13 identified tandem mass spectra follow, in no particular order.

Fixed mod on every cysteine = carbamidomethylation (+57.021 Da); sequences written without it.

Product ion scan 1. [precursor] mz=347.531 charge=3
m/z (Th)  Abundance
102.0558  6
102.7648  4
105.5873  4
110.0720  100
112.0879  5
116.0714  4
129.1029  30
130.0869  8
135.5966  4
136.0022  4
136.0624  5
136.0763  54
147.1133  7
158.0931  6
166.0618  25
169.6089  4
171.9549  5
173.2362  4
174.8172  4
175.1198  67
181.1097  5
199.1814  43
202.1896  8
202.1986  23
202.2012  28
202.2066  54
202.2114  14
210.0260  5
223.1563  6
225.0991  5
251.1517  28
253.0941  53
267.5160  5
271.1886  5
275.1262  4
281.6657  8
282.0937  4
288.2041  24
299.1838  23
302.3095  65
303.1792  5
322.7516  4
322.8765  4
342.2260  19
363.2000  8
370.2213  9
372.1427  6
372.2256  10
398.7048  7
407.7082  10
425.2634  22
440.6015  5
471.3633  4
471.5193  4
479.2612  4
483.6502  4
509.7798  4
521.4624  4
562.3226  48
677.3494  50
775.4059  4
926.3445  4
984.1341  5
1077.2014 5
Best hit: IIHDHHLR 0.99
Explained peaks: [(110.0720, "imm H"), (112.0879, "imm R-NH3"), (158.0931, "y1-NH3"), (175.1198, "y1"), (199.1814, "a2"), (281.6657, "y4 2+"), (288.2041, "y2"), (398.7048, "y6-H2O 2+"), (407.7082, "y6 2+"), (425.2634, "y3"), (479.2612, "b4"), (562.3226, "y4"), (677.3494, "y5")]

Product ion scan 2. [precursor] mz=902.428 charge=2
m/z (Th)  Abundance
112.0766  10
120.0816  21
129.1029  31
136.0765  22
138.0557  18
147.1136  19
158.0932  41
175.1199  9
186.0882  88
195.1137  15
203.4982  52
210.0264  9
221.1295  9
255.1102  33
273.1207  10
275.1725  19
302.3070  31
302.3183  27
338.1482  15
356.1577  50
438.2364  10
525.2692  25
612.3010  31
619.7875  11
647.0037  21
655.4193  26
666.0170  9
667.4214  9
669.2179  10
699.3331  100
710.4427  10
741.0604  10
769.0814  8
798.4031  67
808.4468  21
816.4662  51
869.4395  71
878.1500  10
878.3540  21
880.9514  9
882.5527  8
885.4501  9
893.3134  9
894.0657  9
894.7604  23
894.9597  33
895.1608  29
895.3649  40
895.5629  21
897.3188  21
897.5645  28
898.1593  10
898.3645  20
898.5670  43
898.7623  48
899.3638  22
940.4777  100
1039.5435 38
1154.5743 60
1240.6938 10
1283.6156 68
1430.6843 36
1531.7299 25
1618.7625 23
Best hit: NASTFEDVAAVSSSYQK 0.99
Explained peaks: [(120.0816, "imm F"), (129.1029, "y1-H2O"), (136.0765, "imm Y"), (147.1136, "y1"), (158.0932, "a2"), (186.0882, "b2"), (255.1102, "b3-H2O"), (273.1207, "b3"), (275.1725, "y2"), (356.1577, "b4-H2O"), (438.2364, "y3"), (525.2692, "y4"), (612.3010, "y5"), (699.3331, "y6"), (798.4031, "y7"), (869.4395, "y8"), (940.4777, "y9"), (1039.5435, "y10"), (1154.5743, "y11"), (1283.6156, "y12"), (1430.6843, "y13"), (1531.7299, "y14"), (1618.7625, "y15")]

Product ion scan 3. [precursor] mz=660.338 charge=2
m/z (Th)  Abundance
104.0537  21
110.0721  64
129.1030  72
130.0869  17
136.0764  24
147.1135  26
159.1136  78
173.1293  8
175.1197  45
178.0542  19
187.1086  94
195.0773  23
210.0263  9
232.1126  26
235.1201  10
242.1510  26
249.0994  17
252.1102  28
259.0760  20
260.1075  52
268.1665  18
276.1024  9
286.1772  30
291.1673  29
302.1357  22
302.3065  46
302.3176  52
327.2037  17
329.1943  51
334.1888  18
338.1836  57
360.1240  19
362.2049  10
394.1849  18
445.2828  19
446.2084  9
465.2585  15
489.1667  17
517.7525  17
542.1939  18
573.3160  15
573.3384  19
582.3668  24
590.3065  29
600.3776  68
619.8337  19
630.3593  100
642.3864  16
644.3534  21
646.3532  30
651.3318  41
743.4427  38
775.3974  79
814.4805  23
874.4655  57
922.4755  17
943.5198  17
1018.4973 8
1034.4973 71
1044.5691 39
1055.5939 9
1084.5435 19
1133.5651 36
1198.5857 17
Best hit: SVVCVEGNIASGK 0.99
Explained peaks: [(129.1030, "y1-H2O"), (130.0869, "y1-NH3"), (147.1135, "y1"), (159.1136, "a2"), (187.1086, "b2"), (268.1665, "b3-H2O"), (286.1772, "b3"), (291.1673, "y3"), (362.2049, "y4"), (446.2084, "b4"), (517.7525, "y10 2+"), (646.3532, "y7"), (651.3318, "prec-H2O 2+"), (775.3974, "y8"), (874.4655, "y9"), (1034.4973, "y10"), (1133.5651, "y11")]

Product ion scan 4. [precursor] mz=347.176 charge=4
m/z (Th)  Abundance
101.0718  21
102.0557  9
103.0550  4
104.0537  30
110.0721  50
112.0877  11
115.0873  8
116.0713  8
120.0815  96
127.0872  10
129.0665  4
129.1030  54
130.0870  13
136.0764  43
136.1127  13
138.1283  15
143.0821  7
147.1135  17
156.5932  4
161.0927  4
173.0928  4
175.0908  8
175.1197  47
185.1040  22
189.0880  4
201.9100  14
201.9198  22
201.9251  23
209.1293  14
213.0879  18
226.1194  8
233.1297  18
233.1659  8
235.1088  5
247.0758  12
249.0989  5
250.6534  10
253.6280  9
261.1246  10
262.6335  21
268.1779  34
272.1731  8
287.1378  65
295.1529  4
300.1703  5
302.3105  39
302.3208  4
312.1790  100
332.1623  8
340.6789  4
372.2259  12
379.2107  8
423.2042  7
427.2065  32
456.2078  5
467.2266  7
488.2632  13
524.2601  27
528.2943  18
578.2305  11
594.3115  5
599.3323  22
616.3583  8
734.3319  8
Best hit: KRPYAMDPDHR 0.99
Explained peaks: [(104.0537, "imm M"), (110.0721, "imm H"), (112.0877, "imm R-NH3"), (136.0764, "imm Y"), (156.5932, "y2 2+"), (175.1197, "y1"), (253.6280, "y4-H2O 2+"), (262.6335, "y4 2+"), (268.1779, "b2-NH3"), (295.1529, "y2-NH3"), (300.1703, "b5-NH3 2+"), (312.1790, "y2"), (332.1623, "PYA internal"), (423.2042, "b7-NH3 2+"), (427.2065, "y3"), (488.2632, "RPYA internal"), (524.2601, "y4"), (528.2943, "b4-NH3"), (578.2305, "PYAMD internal"), (599.3323, "b5-NH3"), (616.3583, "b5")]

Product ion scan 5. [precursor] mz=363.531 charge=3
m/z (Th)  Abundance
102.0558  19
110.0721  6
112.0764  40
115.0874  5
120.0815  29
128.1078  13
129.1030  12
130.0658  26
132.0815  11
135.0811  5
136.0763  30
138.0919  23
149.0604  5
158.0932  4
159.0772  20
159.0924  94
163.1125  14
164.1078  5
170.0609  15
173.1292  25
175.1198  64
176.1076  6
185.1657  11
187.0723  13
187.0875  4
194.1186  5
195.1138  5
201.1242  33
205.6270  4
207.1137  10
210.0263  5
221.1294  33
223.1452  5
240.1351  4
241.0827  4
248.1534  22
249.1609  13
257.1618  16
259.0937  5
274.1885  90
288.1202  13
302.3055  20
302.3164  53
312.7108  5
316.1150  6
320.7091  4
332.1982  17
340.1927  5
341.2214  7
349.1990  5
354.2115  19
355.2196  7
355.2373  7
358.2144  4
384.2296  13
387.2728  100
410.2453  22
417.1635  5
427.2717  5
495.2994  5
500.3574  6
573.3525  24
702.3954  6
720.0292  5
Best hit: VTGEEWLVR 0.99
Explained peaks: [(102.0558, "imm E"), (158.0932, "y1-NH3"), (159.0772, "TG internal"), (159.0924, "imm W"), (173.1292, "a2"), (175.1198, "y1"), (187.0723, "GE internal"), (201.1242, "b2"), (240.1351, "b3-H2O"), (241.0827, "EE-H2O internal"), (257.1618, "y2-NH3"), (259.0937, "EE internal"), (274.1885, "y2"), (288.1202, "TGE internal"), (316.1150, "GEE internal"), (387.2728, "y3"), (417.1635, "TGEE internal"), (573.3525, "y4"), (702.3954, "y5")]

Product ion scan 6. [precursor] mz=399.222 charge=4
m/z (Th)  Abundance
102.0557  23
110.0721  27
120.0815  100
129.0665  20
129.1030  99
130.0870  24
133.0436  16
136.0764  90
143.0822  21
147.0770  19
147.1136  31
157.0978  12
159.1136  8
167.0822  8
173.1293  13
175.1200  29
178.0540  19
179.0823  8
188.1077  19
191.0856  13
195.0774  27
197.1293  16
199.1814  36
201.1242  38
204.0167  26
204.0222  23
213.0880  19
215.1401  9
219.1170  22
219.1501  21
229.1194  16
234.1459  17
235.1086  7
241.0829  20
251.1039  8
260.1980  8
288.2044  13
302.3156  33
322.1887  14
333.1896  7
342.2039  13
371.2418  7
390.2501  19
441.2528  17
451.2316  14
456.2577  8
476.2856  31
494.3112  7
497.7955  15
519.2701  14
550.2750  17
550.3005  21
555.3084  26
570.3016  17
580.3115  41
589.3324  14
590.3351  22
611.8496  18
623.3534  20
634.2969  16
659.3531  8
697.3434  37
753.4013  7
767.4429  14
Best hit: EELLDIKERPHSK 0.99
Explained peaks: [(102.0557, "a1"), (110.0721, "imm H"), (129.1030, "y1-H2O"), (130.0870, "y1-NH3"), (147.1136, "y1"), (234.1459, "y2"), (241.0829, "b2-H2O"), (441.2528, "y7 2+"), (451.2316, "y4-NH3"), (497.7955, "y8 2+"), (555.3084, "y9 2+"), (611.8496, "y10 2+"), (753.4013, "y6")]

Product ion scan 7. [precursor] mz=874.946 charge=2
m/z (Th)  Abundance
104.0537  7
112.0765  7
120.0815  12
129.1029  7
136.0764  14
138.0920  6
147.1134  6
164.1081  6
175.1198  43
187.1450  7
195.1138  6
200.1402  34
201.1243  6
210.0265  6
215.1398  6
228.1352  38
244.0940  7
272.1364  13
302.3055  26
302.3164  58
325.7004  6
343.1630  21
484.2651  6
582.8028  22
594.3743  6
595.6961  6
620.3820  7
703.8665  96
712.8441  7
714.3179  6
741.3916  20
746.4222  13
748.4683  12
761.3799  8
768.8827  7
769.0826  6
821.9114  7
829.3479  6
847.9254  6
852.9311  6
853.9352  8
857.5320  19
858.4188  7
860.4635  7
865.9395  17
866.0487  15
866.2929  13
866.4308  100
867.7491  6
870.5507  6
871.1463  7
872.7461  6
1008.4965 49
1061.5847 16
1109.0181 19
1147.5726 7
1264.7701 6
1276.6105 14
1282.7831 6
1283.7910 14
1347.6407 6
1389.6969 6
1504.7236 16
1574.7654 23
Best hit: NLDIERPTYMNLNR 0.90
Explained peaks: [(104.0537, "imm M"), (136.0764, "imm Y"), (175.1198, "y1"), (200.1402, "a2"), (228.1352, "b2"), (272.1364, "y2-NH3"), (343.1630, "b3"), (582.8028, "y9 2+"), (703.8665, "y11 2+"), (741.3916, "b6"), (761.3799, "y12 2+"), (865.9395, "prec-H2O 2+"), (866.4308, "prec-NH3 2+"), (1008.4965, "y8"), (1147.5726, "y9-NH3"), (1276.6105, "y10-NH3"), (1347.6407, "b11"), (1389.6969, "y11-NH3"), (1504.7236, "y12-NH3"), (1574.7654, "b13")]

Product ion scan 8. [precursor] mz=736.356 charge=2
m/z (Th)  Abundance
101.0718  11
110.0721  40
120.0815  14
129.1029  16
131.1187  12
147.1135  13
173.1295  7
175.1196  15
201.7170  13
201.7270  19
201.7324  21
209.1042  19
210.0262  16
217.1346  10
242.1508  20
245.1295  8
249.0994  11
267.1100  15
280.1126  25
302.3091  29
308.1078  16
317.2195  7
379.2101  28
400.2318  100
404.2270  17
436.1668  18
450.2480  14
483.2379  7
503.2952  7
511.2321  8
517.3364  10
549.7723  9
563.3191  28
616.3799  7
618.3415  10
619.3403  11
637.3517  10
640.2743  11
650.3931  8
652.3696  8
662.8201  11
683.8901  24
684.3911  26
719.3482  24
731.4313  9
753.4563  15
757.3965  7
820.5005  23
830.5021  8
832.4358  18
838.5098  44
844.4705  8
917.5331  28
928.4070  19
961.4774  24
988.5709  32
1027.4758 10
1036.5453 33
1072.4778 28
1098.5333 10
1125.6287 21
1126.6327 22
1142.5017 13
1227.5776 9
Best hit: FPEHELGFDPQR 0.99
Explained peaks: [(101.0718, "imm Q"), (110.0721, "imm H"), (120.0815, "imm F"), (175.1196, "y1"), (217.1346, "a2"), (245.1295, "b2"), (400.2318, "y3"), (483.2379, "a4"), (511.2321, "b4"), (549.7723, "y9 2+"), (640.2743, "b5"), (662.8201, "y11 2+"), (719.3482, "y6"), (832.4358, "y7"), (961.4774, "y8"), (1072.4778, "b9"), (1098.5333, "y9"), (1227.5776, "y10")]

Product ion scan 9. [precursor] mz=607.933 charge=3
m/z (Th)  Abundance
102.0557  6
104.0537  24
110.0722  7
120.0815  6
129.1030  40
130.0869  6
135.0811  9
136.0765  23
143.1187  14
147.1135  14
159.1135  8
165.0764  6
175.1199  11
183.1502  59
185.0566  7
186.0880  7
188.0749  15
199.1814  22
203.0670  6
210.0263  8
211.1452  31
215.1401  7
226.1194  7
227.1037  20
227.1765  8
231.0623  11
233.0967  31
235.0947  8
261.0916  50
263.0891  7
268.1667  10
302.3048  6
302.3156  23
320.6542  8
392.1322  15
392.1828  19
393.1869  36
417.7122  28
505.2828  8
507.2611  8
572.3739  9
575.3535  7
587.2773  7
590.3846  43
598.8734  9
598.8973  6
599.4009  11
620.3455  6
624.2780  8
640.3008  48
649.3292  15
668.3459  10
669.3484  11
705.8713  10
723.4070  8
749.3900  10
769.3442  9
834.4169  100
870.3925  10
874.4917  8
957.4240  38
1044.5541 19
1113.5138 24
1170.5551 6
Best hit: MEMMSVGVSTEPCHAR 0.99
Explained peaks: [(102.0557, "imm E"), (104.0537, "imm M"), (110.0722, "imm H"), (175.1199, "y1"), (233.0967, "a2"), (261.0916, "b2"), (320.6542, "y5 2+"), (392.1322, "b3"), (640.3008, "y5"), (769.3442, "y6"), (870.3925, "y7"), (957.4240, "y8"), (1113.5138, "y10")]

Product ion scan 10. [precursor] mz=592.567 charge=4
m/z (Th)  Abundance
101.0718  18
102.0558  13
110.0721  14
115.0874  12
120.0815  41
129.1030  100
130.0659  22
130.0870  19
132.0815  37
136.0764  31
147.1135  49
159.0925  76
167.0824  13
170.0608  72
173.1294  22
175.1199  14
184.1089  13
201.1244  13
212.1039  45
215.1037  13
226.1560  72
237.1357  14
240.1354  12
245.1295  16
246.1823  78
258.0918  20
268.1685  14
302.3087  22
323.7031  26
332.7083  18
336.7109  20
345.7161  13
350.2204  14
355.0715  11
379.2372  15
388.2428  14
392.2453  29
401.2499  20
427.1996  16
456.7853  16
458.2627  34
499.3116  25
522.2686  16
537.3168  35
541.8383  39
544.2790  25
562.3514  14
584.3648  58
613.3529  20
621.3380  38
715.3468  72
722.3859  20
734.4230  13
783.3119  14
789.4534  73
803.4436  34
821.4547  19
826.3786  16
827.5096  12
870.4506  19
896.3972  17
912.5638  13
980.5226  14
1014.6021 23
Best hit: WEKLEGQGDVPNPKPFIADVK 0.90
Explained peaks: [(101.0718, "imm Q"), (102.0558, "imm E"), (120.0815, "imm F"), (129.1030, "y1-H2O"), (130.0870, "y1-NH3"), (147.1135, "y1"), (159.0925, "imm W"), (246.1823, "y2"), (427.1996, "b3-NH3"), (544.2790, "PFIAD internal"), (613.3529, "y11 2+"), (789.4534, "y7"), (1014.6021, "y9")]

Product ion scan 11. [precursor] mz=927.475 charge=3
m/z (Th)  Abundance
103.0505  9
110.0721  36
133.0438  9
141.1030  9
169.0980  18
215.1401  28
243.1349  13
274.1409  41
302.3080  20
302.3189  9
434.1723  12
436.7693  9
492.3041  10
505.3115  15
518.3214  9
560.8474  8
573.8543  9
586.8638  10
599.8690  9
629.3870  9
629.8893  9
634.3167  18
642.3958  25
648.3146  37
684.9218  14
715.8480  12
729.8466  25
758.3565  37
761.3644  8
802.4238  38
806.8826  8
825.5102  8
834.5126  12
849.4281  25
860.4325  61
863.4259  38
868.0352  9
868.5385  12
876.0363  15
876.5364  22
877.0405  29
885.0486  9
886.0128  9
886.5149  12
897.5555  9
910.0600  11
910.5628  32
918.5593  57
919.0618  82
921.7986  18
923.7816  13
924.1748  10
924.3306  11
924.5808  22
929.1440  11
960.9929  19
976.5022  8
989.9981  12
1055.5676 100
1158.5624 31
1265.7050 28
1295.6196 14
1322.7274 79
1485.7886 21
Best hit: TRECTIVPSNHYGPIPGVPVGSTWR 0.90
Explained peaks: [(110.0721, "imm H"), (133.0438, "imm C(cam)"), (215.1401, "TI internal"), (648.3146, "b11 2+"), (729.8466, "b12 2+"), (758.3565, "b13 2+"), (761.3644, "b6"), (802.4238, "y7"), (806.8826, "b14 2+"), (860.4325, "b7"), (863.4259, "b15 2+"), (921.7986, "prec-NH3 3+"), (960.9929, "y18 2+"), (989.9981, "b18 2+"), (1055.5676, "y10"), (1158.5624, "b10"), (1265.7050, "y12"), (1295.6196, "b11"), (1322.7274, "y13"), (1485.7886, "y14")]

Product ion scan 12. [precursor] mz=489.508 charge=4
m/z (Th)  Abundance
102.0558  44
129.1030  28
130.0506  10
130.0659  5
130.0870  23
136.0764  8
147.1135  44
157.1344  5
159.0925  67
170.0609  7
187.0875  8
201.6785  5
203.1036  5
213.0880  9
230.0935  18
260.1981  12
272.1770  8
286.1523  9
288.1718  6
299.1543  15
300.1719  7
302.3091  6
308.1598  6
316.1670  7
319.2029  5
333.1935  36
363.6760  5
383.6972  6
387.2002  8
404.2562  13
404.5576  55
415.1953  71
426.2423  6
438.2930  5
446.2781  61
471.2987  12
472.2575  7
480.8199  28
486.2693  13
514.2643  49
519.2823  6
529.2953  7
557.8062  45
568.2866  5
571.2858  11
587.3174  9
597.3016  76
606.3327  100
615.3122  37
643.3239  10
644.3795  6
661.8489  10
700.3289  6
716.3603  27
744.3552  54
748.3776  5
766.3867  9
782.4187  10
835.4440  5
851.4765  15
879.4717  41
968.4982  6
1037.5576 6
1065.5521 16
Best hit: REEVTEPGGAREPTLWK 0.99
Explained peaks: [(102.0558, "imm E"), (129.1030, "y1-H2O"), (130.0870, "y1-NH3"), (147.1135, "y1"), (159.0925, "imm W"), (272.1770, "LW-CO internal"), (286.1523, "b2"), (299.1543, "b5-H2O 2+"), (300.1719, "LW internal"), (308.1598, "b5 2+"), (316.1670, "y2-NH3"), (333.1935, "y2"), (363.6760, "b6-H2O 2+"), (387.2002, "a3"), (404.5576, "y11 3+"), (415.1953, "b3"), (446.2781, "y3"), (486.2693, "a4"), (514.2643, "b4"), (529.2953, "y9 2+"), (557.8062, "y10 2+"), (568.2866, "PGGARE internal"), (587.3174, "a5"), (597.3016, "b5-H2O"), (606.3327, "y11 2+"), (615.3122, "b5"), (644.3795, "y5"), (661.8489, "y12-H2O 2+"), (716.3603, "a6"), (744.3552, "b6")]

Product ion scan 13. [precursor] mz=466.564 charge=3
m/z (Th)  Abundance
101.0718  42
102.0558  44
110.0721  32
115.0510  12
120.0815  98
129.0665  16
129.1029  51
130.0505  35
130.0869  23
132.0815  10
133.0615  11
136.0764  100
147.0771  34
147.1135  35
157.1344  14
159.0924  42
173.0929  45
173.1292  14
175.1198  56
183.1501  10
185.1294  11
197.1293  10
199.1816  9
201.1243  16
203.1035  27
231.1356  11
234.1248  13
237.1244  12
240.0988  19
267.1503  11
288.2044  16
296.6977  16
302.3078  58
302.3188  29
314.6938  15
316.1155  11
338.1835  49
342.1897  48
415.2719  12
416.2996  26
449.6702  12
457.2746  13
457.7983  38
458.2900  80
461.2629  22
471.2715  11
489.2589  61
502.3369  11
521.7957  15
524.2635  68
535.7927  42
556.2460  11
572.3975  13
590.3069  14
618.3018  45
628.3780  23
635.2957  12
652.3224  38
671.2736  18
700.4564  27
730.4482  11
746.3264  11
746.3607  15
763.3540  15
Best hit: RQGFEQQWYR 0.99
Explained peaks: [(101.0718, "imm Q"), (102.0558, "imm E"), (120.0815, "imm F"), (136.0764, "imm Y"), (159.0924, "imm W"), (175.1198, "y1"), (338.1835, "y2"), (342.1897, "b3"), (461.2629, "a4"), (489.2589, "b4"), (524.2635, "y3"), (590.3069, "a5"), (618.3018, "b5"), (635.2957, "y4-NH3"), (652.3224, "y4"), (746.3607, "b6"), (763.3540, "y5-NH3")]

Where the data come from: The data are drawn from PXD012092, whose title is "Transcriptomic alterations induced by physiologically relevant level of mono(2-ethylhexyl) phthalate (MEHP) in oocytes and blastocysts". This sample is of Bos taurus origin. Sample details: material: in vitro matured oocytes (pool of 200). The digestion used trypsin. Data acquired on Q Exactive.